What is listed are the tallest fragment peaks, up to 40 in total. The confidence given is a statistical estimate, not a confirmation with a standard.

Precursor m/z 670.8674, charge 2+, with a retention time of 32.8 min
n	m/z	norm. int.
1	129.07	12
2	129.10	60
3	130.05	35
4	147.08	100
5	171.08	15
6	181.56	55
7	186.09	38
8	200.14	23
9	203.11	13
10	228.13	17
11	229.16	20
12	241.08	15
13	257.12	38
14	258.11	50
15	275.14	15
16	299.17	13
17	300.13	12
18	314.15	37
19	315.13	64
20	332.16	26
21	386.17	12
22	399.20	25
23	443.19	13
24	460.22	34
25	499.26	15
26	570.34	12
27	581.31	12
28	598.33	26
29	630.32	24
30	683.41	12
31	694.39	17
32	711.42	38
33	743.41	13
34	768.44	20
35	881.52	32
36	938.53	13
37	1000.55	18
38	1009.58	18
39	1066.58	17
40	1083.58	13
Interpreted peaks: y1 +Q = 147.08 | y2 +Q = 275.14 | y3 +G = 332.16 | y5 +GA = 460.22 | y7 +GI = 630.32 | y8 +I = 743.41 | b2 +AK = 200.14 | b5 +NGQ = 499.26 | b6 +V = 598.33 | b7 +I = 711.42 | b8 +G = 768.44 | b9 +I = 881.52 | b11 +GA = 1009.58 | y1-H2O = 129.07 | y1-NH3 = 130.05 | y2-H2O = 257.12 | y2-NH3 = 258.11 | y3-H2O = 314.15 | y3-NH3 = 315.13 | y4-NH3 = 386.17 | y5-NH3 = 443.19 | b6-NH3 = 581.31 | b7-NH3 = 694.39 | a6 = 570.34 | int. GQ = 186.09 | int. QV = 228.13 | int. GIGA = 299.17 | int. NGQ = 300.13 | int. NGQV = 399.20
Best candidate: AKNGQVIGIGAGQQ - 99%
Monoisotopic mass: 1339.7208 Da | Precursor error: -0.4 ppm | Cleavages seen: 9 of 13 | Protein match: Bifunctional purine biosynthesis protein ATIC (ATIC, P31939) | Precursor neutral mass: 1339.720 Da

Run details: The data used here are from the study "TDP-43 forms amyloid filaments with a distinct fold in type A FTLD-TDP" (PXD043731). Sample from Homo sapiens. The protease used was chymotrypsin. Run on Orbitrap Eclipse, fragmented with HCD.